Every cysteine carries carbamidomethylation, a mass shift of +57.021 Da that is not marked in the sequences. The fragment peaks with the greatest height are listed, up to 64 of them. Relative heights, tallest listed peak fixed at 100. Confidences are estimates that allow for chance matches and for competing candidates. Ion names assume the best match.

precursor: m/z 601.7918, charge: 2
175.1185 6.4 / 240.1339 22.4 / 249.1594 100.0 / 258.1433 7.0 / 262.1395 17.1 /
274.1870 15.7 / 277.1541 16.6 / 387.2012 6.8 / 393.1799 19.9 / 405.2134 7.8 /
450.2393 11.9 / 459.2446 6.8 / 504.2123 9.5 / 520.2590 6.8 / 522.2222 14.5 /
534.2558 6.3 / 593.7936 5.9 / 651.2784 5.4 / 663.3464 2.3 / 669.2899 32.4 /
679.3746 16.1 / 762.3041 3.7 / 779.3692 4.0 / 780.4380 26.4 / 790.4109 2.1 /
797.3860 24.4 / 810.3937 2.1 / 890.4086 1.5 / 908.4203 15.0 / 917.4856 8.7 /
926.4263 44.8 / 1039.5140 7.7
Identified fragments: 240.1339 [EK-H2O internal]; 249.1594 [a2]; 258.1433 [EK internal]; 262.1395 [y2]; 277.1541 [b2]; 387.2012 [EKF-H2O internal]; 393.1799 [y3]; 405.2134 [EKF internal]; 504.2123 [y4-H2O]; 520.2590 [y8++]; 522.2222 [y4]; 534.2558 [EKFE internal]; 651.2784 [y5-H2O]; 663.3464 [b5-H2O]; 669.2899 [y5]; 779.3692 [y6-H2O]; 797.3860 [y6]; 908.4203 [y7-H2O]; 926.4263 [y7]; 1039.5140 [y8]
Peptide: YIEKFEMDK - 0.99
Mods: none
Theoretical neutral mass: 1201.5689 Da
Bond coverage: 7 of 8
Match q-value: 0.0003
Measured neutral mass: 1201.569 Da

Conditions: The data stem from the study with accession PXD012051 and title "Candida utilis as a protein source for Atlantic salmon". The sample comes from Salmo salar. The enzyme used for digestion was trypsin. MS instrument: Q Exactive.